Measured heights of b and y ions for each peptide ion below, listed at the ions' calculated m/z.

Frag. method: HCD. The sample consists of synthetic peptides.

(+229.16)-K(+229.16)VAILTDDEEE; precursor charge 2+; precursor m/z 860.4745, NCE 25
[786.948,100] = b10²⁺
[722.427,65] = b9²⁺
[657.905,52] = b8²⁺
[600.392,46] = b7²⁺
[492.355,14] = b5²⁺
[870.618,14] = b4
[542.878,13] = b6²⁺
[757.534,7] = b3
[983.702,6] = b5
[587.428,5] = b1
[686.497,5] = b2
[737.247,5] = y6
[850.331,5] = y7
[1084.749,4] = b6
[963.415,3] = y8
[1443.846,3] = b9
[148.060,2] = y1
[277.103,2] = y2
[1314.803,2] = b8

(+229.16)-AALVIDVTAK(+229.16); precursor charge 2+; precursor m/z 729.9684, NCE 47
[372.244,100] = b2
[485.328,70] = b3
[301.207,64] = b1
[376.276,27] = y1
[584.397,27] = b4
[447.313,15] = y2
[812.508,15] = b6
[548.361,11] = y3
[647.429,9] = y4
[697.481,4] = b5
[762.456,4] = y5
[875.540,3] = y6

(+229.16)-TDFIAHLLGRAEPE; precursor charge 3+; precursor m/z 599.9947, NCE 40
[593.313,100] = b3
[777.434,97] = b5
[446.245,81] = b2
[706.397,72] = b4
[771.400,64] = y7
[884.484,49] = y8
[245.113,37] = y2
[658.315,22] = y6
[457.750,16] = b6²⁺
[1021.543,12] = y9
[1092.580,8] = y10
[331.218,5] = b1
[511.275,5] = y9²⁺
[514.292,4] = b7²⁺
[148.060,3] = y1
[677.396,3] = b10²⁺
[914.493,3] = b6
[601.294,2] = y5
[570.834,1] = b8²⁺

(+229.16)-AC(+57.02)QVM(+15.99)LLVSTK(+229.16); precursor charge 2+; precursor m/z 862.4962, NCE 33
[564.355,100] = y3
[589.297,63] = b3
[376.276,61] = y1
[688.365,52] = b4
[301.207,50] = b1
[663.424,48] = y4
[477.323,40] = y2
[776.508,37] = y5
[461.238,36] = b2
[889.592,22] = y6
[835.400,16] = b5
[948.484,13] = b6
[1061.568,11] = b7
[1160.637,8] = b8
[1036.627,5] = y7
[1135.696,2] = y8
[1247.669,2] = b9